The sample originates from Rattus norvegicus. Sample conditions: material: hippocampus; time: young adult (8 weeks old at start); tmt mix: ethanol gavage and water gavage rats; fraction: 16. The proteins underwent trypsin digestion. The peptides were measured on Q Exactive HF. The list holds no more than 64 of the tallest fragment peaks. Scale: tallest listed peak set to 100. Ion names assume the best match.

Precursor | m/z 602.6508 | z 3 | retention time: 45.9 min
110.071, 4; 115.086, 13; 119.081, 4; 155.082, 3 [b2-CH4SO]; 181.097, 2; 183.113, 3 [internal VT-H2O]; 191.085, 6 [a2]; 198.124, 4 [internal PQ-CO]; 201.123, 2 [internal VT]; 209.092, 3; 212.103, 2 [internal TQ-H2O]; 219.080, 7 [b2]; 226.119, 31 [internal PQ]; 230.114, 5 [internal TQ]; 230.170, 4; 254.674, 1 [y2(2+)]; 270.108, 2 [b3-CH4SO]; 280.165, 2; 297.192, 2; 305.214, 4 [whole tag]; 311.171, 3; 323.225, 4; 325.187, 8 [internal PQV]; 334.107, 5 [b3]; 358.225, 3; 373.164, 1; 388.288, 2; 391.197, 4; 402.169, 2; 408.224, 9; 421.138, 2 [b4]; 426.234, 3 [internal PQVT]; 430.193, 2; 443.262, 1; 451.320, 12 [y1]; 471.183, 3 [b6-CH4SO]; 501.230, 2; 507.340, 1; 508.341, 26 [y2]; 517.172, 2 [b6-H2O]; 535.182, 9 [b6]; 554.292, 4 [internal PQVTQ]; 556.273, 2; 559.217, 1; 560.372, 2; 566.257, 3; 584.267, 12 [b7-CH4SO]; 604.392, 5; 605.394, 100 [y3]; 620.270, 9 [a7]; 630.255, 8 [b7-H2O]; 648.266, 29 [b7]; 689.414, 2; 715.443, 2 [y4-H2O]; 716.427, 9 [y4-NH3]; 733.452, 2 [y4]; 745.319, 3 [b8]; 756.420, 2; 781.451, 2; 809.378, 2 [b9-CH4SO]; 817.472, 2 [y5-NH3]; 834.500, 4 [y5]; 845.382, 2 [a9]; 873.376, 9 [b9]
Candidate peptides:
1. M[Oxidation]ADSGGLPQVTQPGK[TMTpro], 99%
Mods: oxidation on M1 and a TMTpro tag on K15; Mass error: -0.5 ppm; Intensity explained: 80%; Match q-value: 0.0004; Species: Rattus norvegicus; Order not fixed by the main ion series: M1-A2